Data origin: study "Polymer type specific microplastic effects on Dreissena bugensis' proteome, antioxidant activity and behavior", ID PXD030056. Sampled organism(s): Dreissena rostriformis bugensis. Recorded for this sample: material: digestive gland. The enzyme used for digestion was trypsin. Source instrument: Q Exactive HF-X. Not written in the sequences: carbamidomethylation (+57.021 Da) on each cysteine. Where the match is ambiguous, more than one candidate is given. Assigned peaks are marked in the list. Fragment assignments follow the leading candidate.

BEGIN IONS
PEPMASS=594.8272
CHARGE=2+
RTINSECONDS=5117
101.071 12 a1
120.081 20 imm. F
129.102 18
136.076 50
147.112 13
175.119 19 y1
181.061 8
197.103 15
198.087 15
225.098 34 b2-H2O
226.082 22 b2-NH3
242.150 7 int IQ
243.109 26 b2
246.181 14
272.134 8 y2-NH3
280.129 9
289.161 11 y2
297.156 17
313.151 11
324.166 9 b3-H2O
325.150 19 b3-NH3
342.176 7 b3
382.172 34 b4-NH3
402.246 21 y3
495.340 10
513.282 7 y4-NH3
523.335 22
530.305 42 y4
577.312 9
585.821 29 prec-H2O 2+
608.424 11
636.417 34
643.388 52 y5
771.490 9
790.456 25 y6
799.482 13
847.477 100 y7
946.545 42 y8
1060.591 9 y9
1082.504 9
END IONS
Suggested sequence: QNVGFIQLNR
Assignment confidence: 0.99
Also possible: none
Molecular formula: C52H85N17O15
Monoisotopic mass: 1187.6411 Da
Precursor error: -1.1 ppm
Intensity explained: 66%
Cleavages seen: 9 of 9
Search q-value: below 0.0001
Protein: Enoyl-CoA hydratase, mitochondrial (DPMN_190724, A0A9D4B6D9)
Residues: 17-26
Order not shown by the fragments: none